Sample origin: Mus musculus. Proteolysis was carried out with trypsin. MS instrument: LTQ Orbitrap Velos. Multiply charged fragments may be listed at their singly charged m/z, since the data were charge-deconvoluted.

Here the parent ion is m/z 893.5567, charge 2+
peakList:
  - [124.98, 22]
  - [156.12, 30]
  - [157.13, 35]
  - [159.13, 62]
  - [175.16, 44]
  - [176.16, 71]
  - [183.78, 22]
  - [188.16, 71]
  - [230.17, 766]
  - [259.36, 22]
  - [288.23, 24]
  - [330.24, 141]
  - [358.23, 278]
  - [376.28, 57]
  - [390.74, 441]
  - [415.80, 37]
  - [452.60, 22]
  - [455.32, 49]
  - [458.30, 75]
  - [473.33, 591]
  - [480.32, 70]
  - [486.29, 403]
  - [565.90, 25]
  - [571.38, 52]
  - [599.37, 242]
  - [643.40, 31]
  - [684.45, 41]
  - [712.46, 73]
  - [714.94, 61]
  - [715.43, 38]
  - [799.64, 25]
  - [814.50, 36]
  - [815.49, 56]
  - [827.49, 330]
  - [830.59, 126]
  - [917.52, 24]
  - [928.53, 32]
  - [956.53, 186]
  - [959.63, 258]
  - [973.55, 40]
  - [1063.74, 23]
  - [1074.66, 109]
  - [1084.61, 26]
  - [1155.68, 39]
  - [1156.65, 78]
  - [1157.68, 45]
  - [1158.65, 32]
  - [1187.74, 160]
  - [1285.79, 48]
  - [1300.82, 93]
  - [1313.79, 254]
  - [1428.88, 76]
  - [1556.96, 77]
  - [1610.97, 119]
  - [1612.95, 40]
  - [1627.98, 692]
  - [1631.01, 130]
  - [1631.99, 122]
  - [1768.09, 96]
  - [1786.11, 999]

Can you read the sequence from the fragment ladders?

Precursor (2+) at m/z 893.5567: neutral mass 1785.099 Da.

From the C-terminus, the y series, with water plus one proton (19.018) as its origin:
y1 376.28: +357.26 = K(+229.16)
y2 473.33: +97.05 = P
y3 830.59: +357.26 = K(+229.16)
y4 959.63: +129.04 = E
y5 1074.66: +115.03 = D
y6 1187.74: +113.08 = L/I
y7 1300.82: +113.08 = L/I
y8 1428.88: +128.06 = Q
Interval from the last y ion to the full peptide (MH+): 357.23 = Q with the terminal +229.16

Beginning at a proton (1.007), read the b ions from the N-terminus:
b1 358.23: +357.22 = Q with the terminal +229.16
b2 486.29: +128.06 = Q
b3 599.37: +113.08 = L/I
b4 712.46: +113.09 = L/I
b5 827.49: +115.03 = D
b6 956.53: +129.04 = E
b7 1313.79: +357.26 = K(+229.16)
Remainder from the last b ion to MH+ minus water: 454.31 = a gap consistent with K(+229.16) + P

(tmt)-QQILDEK(tmt)PK(tmt), calculated mass 1785.097 Da, is the peptide that was matched. These steps cannot tell L from I.

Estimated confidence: 99%
Assignments: 230.17 (tag ion); 330.24 (a1); 358.23 (b1); 376.28 (y1); 455.32 (y2-H2O); 458.30 (a2); 473.33 (y2); 480.32 (y4²⁺); 486.29 (b2); 571.38 (a3); 599.37 (b3); 712.46 (b4); 714.94 (y8²⁺); 827.49 (b5); 830.59 (y3); 928.53 (a6); 956.53 (b6); 959.63 (y4); 1074.66 (y5); 1187.74 (y6); 1285.79 (a7); 1300.82 (y7); 1313.79 (b7); 1428.88 (y8); 1786.11 (precursor)